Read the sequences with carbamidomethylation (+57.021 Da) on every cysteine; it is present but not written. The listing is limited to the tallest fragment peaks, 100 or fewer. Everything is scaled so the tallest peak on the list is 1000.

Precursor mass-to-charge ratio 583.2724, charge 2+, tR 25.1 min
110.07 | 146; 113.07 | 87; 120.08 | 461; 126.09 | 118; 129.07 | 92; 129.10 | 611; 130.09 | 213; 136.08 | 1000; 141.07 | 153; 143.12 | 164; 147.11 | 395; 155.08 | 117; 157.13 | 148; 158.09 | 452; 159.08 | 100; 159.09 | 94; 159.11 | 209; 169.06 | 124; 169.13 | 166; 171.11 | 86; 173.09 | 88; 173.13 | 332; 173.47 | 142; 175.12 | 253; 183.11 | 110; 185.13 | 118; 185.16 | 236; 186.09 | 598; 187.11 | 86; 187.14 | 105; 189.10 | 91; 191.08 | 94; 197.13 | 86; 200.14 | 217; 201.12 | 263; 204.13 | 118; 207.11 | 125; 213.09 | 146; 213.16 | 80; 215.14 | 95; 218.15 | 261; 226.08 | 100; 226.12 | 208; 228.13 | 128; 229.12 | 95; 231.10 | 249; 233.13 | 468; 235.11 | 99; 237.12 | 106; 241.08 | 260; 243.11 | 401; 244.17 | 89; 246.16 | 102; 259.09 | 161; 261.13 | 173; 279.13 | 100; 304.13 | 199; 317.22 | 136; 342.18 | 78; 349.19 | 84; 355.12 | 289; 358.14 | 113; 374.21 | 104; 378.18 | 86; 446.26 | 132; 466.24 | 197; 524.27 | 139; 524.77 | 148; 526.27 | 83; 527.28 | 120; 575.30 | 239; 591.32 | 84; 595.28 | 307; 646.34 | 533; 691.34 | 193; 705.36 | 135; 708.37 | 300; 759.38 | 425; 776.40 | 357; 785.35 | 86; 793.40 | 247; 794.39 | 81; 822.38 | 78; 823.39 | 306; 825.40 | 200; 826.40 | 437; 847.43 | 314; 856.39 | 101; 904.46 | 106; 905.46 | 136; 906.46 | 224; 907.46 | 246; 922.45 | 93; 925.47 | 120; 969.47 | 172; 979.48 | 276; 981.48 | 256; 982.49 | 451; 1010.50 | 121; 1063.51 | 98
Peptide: EENFAEEVAK (confidence 0.99)
Modified residues: none
Formula: C50H76N12O20
Error: +0.3 ppm
Bonds covered: 7 of 9
Precursor neutral mass: 1164.530 Da
Marked peaks: 120.08 = immonium F | 129.10 = y1-H2O | 130.09 = y1-NH3 | 147.11 = y1 | 200.14 = y2-H2O | 201.12 = y2-NH3 | 218.15 = y2 | 231.10 = a2 | 241.08 = b2-H2O | 259.09 = b2 | 317.22 = y3 | 355.12 = b3-H2O | 446.26 = y4 | 575.30 = y5 | 646.34 = y6 | 907.46 = y8

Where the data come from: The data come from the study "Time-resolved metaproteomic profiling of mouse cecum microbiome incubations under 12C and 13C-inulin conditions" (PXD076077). The proteins underwent trypsin digestion. Instrument: Orbitrap Fusion, HCD.